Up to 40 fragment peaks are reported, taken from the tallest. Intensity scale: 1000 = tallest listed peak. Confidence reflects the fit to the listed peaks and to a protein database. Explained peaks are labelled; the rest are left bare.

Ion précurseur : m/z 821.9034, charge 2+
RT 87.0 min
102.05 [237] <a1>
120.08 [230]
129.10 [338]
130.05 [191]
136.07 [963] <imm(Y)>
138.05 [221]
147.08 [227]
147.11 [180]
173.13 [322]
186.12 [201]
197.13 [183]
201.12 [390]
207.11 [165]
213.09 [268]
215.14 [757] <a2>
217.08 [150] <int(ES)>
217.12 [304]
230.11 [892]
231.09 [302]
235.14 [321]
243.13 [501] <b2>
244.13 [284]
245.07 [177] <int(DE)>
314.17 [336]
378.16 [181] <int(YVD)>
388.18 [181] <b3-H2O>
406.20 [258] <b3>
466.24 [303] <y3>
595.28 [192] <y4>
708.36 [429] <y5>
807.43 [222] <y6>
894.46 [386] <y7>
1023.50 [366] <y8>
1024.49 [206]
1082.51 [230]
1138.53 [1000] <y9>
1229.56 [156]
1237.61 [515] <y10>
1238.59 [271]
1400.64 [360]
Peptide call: EIYVDESVLEYQR, very strong, 99%
PTMs: none; Precursor mass error: +2.2 ppm; Intensity explained: 51%; Backbone bonds with an ion: 9 of 12; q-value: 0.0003; Protein match: Galactokinase (GXM18_13135, A0ABX6J8B8); Protein positions: 22-34; Observed mass: 1641.792 Da

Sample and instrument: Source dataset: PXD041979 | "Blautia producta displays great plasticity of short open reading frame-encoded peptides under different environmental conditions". The origin of the sample is Blautia producta ATCC 27340 = DSM 2950. Sample conditions: strain: DSM 2950; genome: CP039126; material: cells; time: exponential phase; medium: YCFA; extract: low-molecular-weight fraction, basic depletion (ACN/TEAB). The peptides come from proteins digested with trypsin. The experiment used HCD for fragmentation.